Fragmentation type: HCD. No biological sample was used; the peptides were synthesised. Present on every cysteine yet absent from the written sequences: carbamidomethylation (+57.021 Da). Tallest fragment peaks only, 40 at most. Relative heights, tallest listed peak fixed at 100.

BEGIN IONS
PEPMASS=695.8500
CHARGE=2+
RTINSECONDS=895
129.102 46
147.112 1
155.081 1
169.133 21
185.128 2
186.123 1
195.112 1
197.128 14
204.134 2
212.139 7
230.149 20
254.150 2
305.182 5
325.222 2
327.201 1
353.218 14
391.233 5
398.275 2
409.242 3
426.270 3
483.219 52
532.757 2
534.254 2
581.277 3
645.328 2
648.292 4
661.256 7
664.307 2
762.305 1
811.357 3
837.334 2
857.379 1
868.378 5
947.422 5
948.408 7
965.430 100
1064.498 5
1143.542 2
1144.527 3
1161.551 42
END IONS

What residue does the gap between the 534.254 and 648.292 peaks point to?
With a residue mass of 114.043, asparagine (N) matches the gap of 114.038.

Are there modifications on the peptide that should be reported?
No modification to report.

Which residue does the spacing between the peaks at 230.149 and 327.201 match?
A difference of 97.052 is observed; it matches proline (P), residue mass 97.053.

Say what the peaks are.
965.430 y9 | 483.219 y9 2+ | 129.102 y1-H2O | 1161.551 y11 | 169.133 int(PV-CO) | 230.149 b2 | 197.128 int(PV) | 948.408 y9-NH3 | 212.139 b2-H2O | 661.256 int(PGYNND) | 868.378 y8 | 305.182 y3 | 947.422 y9-H2O | 1064.498 y10 | 648.292 y6 | 1144.527 y11-NH3 | 581.277 y11 2+ | 426.270 b4 | 409.242 b4-NH3 | 811.357 y7 | 532.757 y10 2+ | 325.222 int(KPV) | 645.328 y12 2+ | 398.275 a4 | 254.150 int(VPG) | 1143.542 y11-H2O | 534.254 y5 | 204.134 y2 | 327.201 b3 | 186.123 y2-H2O | 155.081 int(PG) | 147.112 y1

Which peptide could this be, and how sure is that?
1. TKPVPGYNNDTGK (99%)

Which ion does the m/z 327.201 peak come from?
For m/z 327.201, the assignment is b3: the first 3 residues (TKP), charge 1+.

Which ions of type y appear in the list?
y1, y2, y3, y5, y6, y7, y8, y9, y10, y11 and y12.